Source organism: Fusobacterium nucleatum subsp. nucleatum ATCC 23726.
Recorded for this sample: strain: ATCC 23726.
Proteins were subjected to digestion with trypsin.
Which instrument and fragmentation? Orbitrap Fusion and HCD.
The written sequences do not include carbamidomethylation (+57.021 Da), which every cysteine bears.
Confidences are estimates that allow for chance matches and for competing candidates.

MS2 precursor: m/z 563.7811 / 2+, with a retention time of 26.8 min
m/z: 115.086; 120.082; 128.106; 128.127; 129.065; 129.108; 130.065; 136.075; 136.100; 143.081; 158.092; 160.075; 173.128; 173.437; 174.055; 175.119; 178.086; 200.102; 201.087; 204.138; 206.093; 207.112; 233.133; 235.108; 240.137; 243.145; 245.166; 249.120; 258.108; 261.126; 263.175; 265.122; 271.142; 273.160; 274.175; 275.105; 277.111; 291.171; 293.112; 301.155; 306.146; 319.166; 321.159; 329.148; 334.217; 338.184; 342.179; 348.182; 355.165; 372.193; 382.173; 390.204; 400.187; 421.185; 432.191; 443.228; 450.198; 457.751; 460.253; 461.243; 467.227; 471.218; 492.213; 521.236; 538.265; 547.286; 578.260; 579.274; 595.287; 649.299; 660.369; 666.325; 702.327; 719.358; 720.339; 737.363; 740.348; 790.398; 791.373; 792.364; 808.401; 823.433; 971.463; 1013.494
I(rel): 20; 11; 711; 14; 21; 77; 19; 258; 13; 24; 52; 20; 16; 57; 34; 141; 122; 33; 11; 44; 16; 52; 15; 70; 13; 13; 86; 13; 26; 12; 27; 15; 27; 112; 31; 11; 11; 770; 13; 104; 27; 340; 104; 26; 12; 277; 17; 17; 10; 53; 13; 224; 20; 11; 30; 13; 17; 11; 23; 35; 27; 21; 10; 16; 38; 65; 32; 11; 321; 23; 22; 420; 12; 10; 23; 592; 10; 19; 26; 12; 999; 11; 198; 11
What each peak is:
m/z 175.119: y1 +R
m/z 338.184: y2 +Y
m/z 467.227: y3 +E
m/z 538.265: y4 +A
m/z 595.287: y5 +G
m/z 666.325: y6 +A
m/z 737.363: y7 +A
m/z 808.401: y8 +A
m/z 971.463: y9 +Y
m/z 319.166: b2 +(ac)-LY
m/z 390.204: b3 +A
m/z 461.243: b4 +A
m/z 158.092: y1-NH3
m/z 321.159: y2-NH3
m/z 450.198: y3-NH3
m/z 521.236: y4-NH3
m/z 578.260: y5-NH3
m/z 649.299: y6-NH3
m/z 719.358: y7-H2O
m/z 720.339: y7-NH3
m/z 791.373: y8-NH3
m/z 301.155: b2-H2O
m/z 372.193: b3-H2O
m/z 443.228: b4-H2O
m/z 128.106: a1
m/z 291.171: a2
m/z 115.086: internal-AA-CO
m/z 129.065: internal-AG
m/z 143.081: internal-AA
m/z 200.102: internal-AAG
m/z 201.087: internal-AE
m/z 207.112: internal-YA-CO
m/z 235.108: internal-YA
m/z 258.108: internal-GAE
m/z 265.122: internal-EY-CO
m/z 271.142: internal-AAAG
m/z 275.105: internal-EY-H2O
m/z 293.112: internal-EY
m/z 306.146: internal-YAA
m/z 329.148: internal-AGAE
m/z 136.075: imm(Y)
m/z 129.108: a1 13C
Hits:
* (ac)-LYAAAGAEYR (moderate)
Precursor neutral mass: 1125.548 Da